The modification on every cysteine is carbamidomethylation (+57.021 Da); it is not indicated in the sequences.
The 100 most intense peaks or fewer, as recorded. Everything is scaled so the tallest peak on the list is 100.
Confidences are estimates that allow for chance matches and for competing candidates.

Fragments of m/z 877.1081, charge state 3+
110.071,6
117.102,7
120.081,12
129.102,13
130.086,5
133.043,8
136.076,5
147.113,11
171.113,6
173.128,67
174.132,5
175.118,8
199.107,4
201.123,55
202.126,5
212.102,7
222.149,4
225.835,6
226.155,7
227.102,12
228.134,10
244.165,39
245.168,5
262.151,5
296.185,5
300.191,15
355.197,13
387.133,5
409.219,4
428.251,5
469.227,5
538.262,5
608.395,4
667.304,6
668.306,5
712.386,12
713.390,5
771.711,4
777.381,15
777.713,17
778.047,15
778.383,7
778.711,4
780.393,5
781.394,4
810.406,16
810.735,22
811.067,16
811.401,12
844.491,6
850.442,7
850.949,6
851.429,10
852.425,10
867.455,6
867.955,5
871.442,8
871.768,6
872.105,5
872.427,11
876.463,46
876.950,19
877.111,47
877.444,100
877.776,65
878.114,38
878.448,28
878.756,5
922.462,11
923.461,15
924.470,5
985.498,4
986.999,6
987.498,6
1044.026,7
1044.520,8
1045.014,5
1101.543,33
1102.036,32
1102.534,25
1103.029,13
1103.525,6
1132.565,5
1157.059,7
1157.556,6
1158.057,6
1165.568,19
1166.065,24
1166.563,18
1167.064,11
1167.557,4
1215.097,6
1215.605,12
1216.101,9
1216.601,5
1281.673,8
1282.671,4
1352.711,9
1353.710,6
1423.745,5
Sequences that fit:
- SLVQN(deam)NCLSRPNIFLCPEIEPK	90%
- SLVQNN(deam)CLSRPNIFLCPEIEPK	5%
Positional isomers that this scan does not fully resolve.
Mods: deamidation on N5
Elemental formula: C114H185N31O36S2
Mass error: -0.6 ppm
Share of listed intensity explained: 76%
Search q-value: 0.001
Protein: SWI/SNF complex subunit SMARCC2 (SMARCC2, Q8TAQ2)
Precursor neutral mass: 2628.302 Da
Order taken from the database: S1-L2, C7-L8, S9-I13, P17-E20
Assignments (best match): 120.081 (immonium F); 129.102 (y1-18); 130.086 (y1-17); 133.043 (immonium C(cam)); 147.113 (y1); 173.128 (a2); 174.132 (a2 13C); 199.107 (internal PE-28); 201.123 (b2); 202.126 (b2 13C); 212.102 (internal PN); 226.155 (y2-18); 227.102 (internal PE); 228.134 (internal VQ); 244.165 (y2); 245.168 (y2 13C); 300.191 (b3); 355.197 (y3-18); 387.133 (internal CPE); 428.251 (b4); 469.227 (internal PEIE); 712.386 (y6); 713.390 (y6 13C); 777.381 (y19^3+); 777.713 (y19^3+ 13C); 778.047 (y19^3+ 13C2); 778.383 (y19^3+ 13C3); 810.406 (y20^3+); 810.735 (y20^3+ 13C); 811.067 (y20^3+ 13C2); 811.401 (y20^3+ 13C3); 850.442 (y14^2+); 850.949 (y14^2+ 13C); 871.442 (prec-17^3+); 872.427 (y7); 877.111 (prec^3+); 877.444 (prec^3+ 13C); 877.776 (prec^3+ 13C2); 878.114 (prec^3+ 13C3); 985.498 (y8); 986.999 (y16^2+); 987.498 (y16^2+ 13C); 1044.026 (y17^2+); 1044.520 (y17^2+ 13C); 1045.014 (y17^2+ 13C2); 1101.543 (y18^2+); 1102.036 (y18^2+ 13C); 1102.534 (y18^2+ 13C2); 1103.029 (y18^2+ 13C3); 1132.565 (y9); 1157.059 (y19-17^2+); 1157.556 (y19-17^2+ 13C); 1158.057 (y19-17^2+ 13C2); 1165.568 (y19^2+); 1166.065 (y19^2+ 13C); 1166.563 (y19^2+ 13C2); 1167.064 (y19^2+ 13C3); 1215.097 (y20^2+); 1215.605 (y20^2+ 13C); 1216.101 (y20^2+ 13C2); 1216.601 (y20^2+ 13C3)

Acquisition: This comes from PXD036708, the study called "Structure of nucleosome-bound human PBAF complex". The sample comes from Homo sapiens. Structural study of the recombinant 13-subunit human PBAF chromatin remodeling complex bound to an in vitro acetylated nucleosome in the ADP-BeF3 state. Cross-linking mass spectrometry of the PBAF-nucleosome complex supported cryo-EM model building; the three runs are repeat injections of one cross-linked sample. Sample conditions: strain: Expi293F; material: purified recombinant PBAF complex bound to acetylated nucleosome; treatment: DSS cross-linking with ADP-BeF3. The digestion used trypsin. Precursors were fragmented using HCD; instrument: Q Exactive.